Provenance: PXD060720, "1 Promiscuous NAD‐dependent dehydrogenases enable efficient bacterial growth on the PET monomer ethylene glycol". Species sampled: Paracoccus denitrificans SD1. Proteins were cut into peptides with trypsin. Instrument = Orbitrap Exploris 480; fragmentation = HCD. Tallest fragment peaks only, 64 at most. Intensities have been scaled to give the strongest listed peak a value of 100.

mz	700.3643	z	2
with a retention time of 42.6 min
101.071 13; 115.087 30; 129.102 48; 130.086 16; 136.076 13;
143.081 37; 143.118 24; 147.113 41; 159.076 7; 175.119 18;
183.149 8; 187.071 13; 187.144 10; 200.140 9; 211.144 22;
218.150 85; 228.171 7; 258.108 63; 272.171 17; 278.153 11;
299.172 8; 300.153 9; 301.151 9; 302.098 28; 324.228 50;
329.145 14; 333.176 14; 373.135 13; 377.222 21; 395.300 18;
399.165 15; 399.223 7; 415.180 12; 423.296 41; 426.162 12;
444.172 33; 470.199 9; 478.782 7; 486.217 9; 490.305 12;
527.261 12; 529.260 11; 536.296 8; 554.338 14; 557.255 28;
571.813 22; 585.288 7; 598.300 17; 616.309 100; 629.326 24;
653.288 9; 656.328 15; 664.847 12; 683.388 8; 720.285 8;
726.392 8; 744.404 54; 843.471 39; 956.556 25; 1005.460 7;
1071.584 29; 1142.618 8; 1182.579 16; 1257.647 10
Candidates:
#1 AADADLVKPWDAK (0.99)
Elemental formula: C63H98N16O20; Calculated monoisotopic mass: 1398.7143 Da; Error: -0.2 ppm; Matched intensity: 73%; Precursor neutral mass: 1398.714 Da; Order not fixed by the main ion series: P9-W10
Ions assigned: 115.087 -> a2, 129.102 -> y1-H2O, 130.086 -> y1-NH3, 143.081 -> b2, 147.113 -> y1, 159.076 -> internal AD-CO, 187.071 -> internal AD, 200.140 -> y2-H2O, 218.150 -> y2, 228.171 -> internal VK, 258.108 -> b3, 300.153 -> internal ADL, 301.151 -> a4, 302.098 -> internal DAD, 329.145 -> b4, 333.176 -> y3, 373.135 -> internal ADAD, 399.165 -> internal PWD, 399.223 -> internal ADLV, 415.180 -> internal DADL, 426.162 -> b5-H2O, 444.172 -> b5, 478.782 -> y8^2, 527.261 -> internal KPWD, 529.260 -> a6, 536.296 -> y9^2, 557.255 -> b6, 571.813 -> y10^2, 598.300 -> y5-H2O, 616.309 -> y5, 629.326 -> y11^2, 656.328 -> b7, 664.847 -> y12^2, 726.392 -> y6-H2O, 744.404 -> y6, 843.471 -> y7, 956.556 -> y8, 1071.584 -> y9, 1142.618 -> y10, 1182.579 -> b11, 1257.647 -> y11